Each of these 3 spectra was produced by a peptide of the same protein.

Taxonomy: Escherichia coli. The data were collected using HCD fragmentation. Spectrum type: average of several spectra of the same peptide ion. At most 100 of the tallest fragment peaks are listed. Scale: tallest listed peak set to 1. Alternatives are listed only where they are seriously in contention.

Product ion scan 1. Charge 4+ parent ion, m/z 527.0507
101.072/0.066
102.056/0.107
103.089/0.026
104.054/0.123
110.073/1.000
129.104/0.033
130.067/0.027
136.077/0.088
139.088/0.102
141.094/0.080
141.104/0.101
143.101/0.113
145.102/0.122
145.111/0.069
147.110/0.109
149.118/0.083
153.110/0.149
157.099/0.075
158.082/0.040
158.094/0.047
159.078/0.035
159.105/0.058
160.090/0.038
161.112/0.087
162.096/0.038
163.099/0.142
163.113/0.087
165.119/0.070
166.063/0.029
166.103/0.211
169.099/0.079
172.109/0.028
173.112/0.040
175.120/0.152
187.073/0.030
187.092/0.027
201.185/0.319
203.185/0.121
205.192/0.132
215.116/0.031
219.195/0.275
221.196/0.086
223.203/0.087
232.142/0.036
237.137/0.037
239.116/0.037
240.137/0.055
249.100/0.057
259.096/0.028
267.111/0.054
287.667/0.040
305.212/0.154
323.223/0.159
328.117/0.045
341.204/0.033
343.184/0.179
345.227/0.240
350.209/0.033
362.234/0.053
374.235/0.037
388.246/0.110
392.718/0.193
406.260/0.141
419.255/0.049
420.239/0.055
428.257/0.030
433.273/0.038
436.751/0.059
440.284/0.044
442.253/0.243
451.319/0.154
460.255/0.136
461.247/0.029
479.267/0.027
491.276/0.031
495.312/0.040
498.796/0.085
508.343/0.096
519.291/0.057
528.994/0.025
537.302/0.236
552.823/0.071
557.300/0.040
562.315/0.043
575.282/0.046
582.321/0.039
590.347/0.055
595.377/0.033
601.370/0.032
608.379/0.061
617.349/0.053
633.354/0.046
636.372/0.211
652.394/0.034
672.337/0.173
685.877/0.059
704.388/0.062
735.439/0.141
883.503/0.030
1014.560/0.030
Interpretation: (+304.21)-DHQVVIVAGETGSGK(+304.21)
Confidence: confident, 99%
Marked peaks: 110.073 -> Imm-H; 442.253 -> b5(2+); 392.718 -> b4(2+); 343.184 -> b3(2+); 305.212 -> tag ion; 451.319 -> y1; 735.439 -> y5-H2O; 102.056 -> Imm-E; 508.343 -> y2; 498.796 -> b6(2+); 101.072 -> Imm-Q; 420.239 -> b1; 440.284 -> int. QVVI; 557.300 -> b2; 652.394 -> y4; 595.377 -> y3; 883.503 -> b5

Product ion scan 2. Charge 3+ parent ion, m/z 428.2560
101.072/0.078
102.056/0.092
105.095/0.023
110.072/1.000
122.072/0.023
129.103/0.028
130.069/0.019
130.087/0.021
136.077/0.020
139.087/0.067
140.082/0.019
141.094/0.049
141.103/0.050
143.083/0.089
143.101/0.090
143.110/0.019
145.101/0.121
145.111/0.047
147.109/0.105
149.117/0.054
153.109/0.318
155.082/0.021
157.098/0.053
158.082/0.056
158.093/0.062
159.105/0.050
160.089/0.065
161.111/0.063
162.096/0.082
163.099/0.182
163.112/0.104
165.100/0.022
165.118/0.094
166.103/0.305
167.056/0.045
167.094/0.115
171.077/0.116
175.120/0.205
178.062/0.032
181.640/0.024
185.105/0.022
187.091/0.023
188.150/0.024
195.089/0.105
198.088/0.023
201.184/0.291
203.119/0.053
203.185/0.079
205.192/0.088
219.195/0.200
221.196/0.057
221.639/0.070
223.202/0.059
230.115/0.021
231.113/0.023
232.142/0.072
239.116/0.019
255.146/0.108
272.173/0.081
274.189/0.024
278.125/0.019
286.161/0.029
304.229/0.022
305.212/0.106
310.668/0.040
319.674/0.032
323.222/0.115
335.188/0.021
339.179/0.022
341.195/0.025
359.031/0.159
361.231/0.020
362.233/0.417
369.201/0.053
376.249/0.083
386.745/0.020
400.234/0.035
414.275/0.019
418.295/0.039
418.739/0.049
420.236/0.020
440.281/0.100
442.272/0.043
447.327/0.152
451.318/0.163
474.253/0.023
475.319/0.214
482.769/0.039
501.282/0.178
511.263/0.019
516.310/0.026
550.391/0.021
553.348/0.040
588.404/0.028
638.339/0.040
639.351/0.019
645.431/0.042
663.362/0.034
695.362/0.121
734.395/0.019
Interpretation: (+304.21)-GLIGHTQPR
Confidence: confident, 99%
Marked peaks: 110.072 -> Imm-H; 362.233 -> b1; 475.319 -> b2; 175.120 -> y1; 501.282 -> y4; 447.327 -> a2; 695.362 -> y6; 255.146 -> y2-NH3; 305.212 -> tag ion; 272.173 -> y2; 101.072 -> Imm-Q; 158.093 -> y1-NH3; 442.272 -> b6(2+); 645.431 -> b4; 310.668 -> y5-H2O(2+); 638.339 -> y5; 400.234 -> y3; 319.674 -> y5(2+); 588.404 -> b3; 339.179 -> y6-H2O(2+); 639.351 -> y5 iso1

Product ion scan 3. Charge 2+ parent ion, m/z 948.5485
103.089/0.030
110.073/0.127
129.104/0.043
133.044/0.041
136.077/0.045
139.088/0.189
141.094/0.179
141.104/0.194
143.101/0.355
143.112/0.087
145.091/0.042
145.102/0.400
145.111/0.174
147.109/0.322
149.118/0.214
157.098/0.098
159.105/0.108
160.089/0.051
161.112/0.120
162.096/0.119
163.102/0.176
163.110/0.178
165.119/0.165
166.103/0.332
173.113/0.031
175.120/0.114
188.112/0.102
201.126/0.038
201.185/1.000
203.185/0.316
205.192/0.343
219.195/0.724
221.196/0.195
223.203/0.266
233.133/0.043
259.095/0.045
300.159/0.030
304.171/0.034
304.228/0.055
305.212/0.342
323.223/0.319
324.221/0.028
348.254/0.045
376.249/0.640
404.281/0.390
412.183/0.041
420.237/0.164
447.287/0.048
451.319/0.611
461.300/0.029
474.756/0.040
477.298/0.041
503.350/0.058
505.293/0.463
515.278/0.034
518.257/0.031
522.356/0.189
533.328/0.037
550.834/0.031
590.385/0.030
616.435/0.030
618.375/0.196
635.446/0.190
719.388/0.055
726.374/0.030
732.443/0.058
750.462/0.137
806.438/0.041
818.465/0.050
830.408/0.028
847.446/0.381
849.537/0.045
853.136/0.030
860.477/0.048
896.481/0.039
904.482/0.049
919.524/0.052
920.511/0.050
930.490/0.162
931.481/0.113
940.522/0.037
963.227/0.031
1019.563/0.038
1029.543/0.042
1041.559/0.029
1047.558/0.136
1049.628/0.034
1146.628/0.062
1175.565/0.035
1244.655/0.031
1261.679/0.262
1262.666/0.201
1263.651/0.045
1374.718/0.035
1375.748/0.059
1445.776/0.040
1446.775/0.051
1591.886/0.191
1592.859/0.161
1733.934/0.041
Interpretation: (+304.21)-AELNDTVVDIAK(+304.21)
Confidence: confident, 99%
Marked peaks: 376.249 -> b1; 451.319 -> y1; 505.293 -> b2; 847.446 -> b5; 305.212 -> tag ion; 1261.679 -> b9; 1262.666 -> b9 iso1; 618.375 -> b3; 635.446 -> y3; 522.356 -> y2; 930.490 -> b6-H2O; 750.462 -> y4; 1047.558 -> b7; 931.481 -> b6-NH3; 1146.628 -> b8; 1446.775 -> b11 iso1; 1263.651 -> b9 iso2; 348.254 -> a1; 849.537 -> y5; 1029.543 -> b7-H2O; 477.298 -> a2; 1445.776 -> b11; 1019.563 -> a7; 1374.718 -> b10; 1049.628 -> y7; 1244.655 -> b9-NH3; 590.385 -> a3; 300.159 -> int. DIA; 830.408 -> b5-NH3

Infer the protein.
ATP-dependent RNA helicase HrpA (hrpA, P43329).

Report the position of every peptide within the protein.
DHQVVIVAGETGSGK (92-106), GLIGHTQPR (123-131), AELNDTVVDIAK (1143-1154).

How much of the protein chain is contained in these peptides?
A total of 36 of 1300 residues (3%).